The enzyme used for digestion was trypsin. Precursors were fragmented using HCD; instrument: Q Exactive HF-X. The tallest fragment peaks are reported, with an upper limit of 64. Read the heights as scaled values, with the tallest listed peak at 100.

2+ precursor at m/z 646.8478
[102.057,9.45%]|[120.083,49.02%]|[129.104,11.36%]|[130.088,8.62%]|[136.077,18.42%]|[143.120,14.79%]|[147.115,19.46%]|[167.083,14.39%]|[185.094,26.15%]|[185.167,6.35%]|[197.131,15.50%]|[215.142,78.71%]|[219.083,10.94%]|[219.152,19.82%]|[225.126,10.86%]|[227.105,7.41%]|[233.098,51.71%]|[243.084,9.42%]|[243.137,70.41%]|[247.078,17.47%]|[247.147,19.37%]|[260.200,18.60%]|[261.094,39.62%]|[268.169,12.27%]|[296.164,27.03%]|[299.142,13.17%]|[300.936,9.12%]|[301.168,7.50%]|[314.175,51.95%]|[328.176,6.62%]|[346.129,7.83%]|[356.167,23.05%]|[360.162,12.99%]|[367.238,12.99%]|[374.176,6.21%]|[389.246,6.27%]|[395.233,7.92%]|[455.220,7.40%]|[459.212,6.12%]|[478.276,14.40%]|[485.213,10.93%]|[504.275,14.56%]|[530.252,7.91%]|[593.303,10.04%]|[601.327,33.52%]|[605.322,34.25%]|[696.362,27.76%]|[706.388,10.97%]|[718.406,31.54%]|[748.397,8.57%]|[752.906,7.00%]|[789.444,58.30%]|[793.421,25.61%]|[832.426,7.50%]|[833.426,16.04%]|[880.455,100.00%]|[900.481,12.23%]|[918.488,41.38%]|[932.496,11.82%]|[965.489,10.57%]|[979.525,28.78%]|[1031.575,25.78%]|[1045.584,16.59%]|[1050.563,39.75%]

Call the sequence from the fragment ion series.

The precursor appears at m/z 646.8478 with charge 2+; its neutral mass is 1291.681 Da.

y series, C-terminal residue first, counted from water plus a proton (19.018):
y1 147.115: +128.097 = K
y2 260.200: +113.085 = L/I
y4 478.276: +218.076 = possibly A + M(+15.99), or M + S (order not shown)
y5 593.303: +115.027 = D
y6 706.388: +113.085 = L/I
y7 793.421: +87.033 = S
y8 880.455: +87.034 = S
y9 979.525: +99.070 = V
y10 1050.563: +71.038 = A
Remaining mass between the last y ion and MH+: 242.13 = possibly E + L/I, or K + N (order not shown)

b series, read from the N-terminus, beginning at a proton (1.007):
b2 243.137: +242.130 = possibly E + L/I, or K + N (order not shown)
b3 314.175: +71.038 = A

Together the steps give {242.130}AVSSLD{218.076}LK, with each open stretch written as its mass. Any L could be I.

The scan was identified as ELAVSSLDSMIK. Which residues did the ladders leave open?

Gap 242.130 -> EL (242.127)
Gap 218.076 -> SM (218.073)
Calculated mass 1291.669 Da; observed 1291.681 Da.

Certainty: 0.99
Peak annotations:
y1	147.115
y2	260.200
y4	478.276
y5	593.303
y6	706.388
y7	793.421
y8	880.455
y9	979.525
y10	1050.563
b2	243.137
b3	314.175
y1-18	129.104
y1-17	130.088
b2-18	225.126
b3-18	296.164
b4-18	395.233
a1	102.057
a2	215.142
Likely interfering peptide: EMLEALTDEIK/2 at m/z 646.34, with b2 261.094, y3 389.246, y4 504.275, y5 605.322, y6 718.406, y7 789.444, y8 918.488, y9 1031.575